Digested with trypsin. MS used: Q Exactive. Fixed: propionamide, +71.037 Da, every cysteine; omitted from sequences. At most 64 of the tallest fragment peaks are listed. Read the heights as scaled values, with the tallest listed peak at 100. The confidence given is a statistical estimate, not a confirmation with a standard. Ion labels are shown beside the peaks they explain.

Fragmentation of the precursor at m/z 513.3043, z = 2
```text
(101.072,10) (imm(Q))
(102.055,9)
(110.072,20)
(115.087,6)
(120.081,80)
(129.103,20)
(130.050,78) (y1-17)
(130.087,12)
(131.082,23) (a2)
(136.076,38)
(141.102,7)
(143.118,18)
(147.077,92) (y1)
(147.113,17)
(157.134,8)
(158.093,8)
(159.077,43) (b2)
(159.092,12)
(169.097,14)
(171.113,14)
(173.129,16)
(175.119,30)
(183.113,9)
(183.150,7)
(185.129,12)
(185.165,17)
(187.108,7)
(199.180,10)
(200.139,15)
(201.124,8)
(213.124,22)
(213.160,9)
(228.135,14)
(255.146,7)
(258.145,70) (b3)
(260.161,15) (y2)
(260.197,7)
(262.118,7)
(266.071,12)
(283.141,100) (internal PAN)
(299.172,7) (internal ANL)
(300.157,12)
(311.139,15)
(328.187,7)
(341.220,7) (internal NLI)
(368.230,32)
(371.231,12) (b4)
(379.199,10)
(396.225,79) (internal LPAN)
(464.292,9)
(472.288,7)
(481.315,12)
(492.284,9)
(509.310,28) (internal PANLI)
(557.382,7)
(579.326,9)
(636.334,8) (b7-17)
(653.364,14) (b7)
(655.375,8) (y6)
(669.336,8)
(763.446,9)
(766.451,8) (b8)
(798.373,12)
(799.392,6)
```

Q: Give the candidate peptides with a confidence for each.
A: {"SAVLPANLIQ": "99%"}